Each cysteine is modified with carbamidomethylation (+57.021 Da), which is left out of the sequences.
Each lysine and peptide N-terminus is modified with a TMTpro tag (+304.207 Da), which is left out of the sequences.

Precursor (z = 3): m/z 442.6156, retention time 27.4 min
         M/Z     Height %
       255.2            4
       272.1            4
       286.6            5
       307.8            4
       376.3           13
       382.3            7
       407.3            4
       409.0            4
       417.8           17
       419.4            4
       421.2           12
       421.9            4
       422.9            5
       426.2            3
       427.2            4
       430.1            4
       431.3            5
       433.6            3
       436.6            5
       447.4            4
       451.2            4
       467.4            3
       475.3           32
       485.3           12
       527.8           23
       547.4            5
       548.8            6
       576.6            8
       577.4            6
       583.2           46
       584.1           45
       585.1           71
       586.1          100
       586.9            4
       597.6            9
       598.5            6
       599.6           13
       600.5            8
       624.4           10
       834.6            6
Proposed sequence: AVPIRVNPR, probability 0.99
Mods: only the fixed ones | Elemental formula: C53[13C]7H105N17[15N]2O14 | Monoisotopic mass: 1324.8264 Da | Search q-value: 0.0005 | From protein: DNA replication licensing factor MCM4 (MCM4, P33991) | Organism: Homo sapiens | Order not fixed by the main ion series: P3-R5, V6-N7
Assigned peaks: 272.1: y2 | 485.3: y4 | 426.2: y7 2+ | 376.3: b1 | 475.3: b2 | 421.2: b5 2+ | 527.8: b7 2+ | 576.6: b8 2+ | 255.2: y2-NH3 | 624.4: y5-NH3 | 447.4: a2

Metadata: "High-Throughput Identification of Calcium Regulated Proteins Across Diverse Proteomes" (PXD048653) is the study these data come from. The biological material was derived from Homo sapiens. Proteome integral solubility alteration (PISA) thermal stability assays were used to find proteins whose thermostability changes with calcium, across human cell lysate, yeast lysate and mouse mitochondria. In these runs, HEK293T lysates treated with EGTA, calcium, magnesium or calcium plus magnesium were heated over a 42-62 °C gradient, and the soluble fractions were TMTpro-multiplexed and fractionated. Sample conditions: strain: HEK293T; material: cell lysate, soluble fraction after heating; treatment: thermal gradient 42-62 °C (PISA); fraction: 3. Protease used: trypsin. Instrument used: Orbitrap Eclipse. Fragmentation used: CID. The fragment scans are low resolution (about ±0.5 m/z).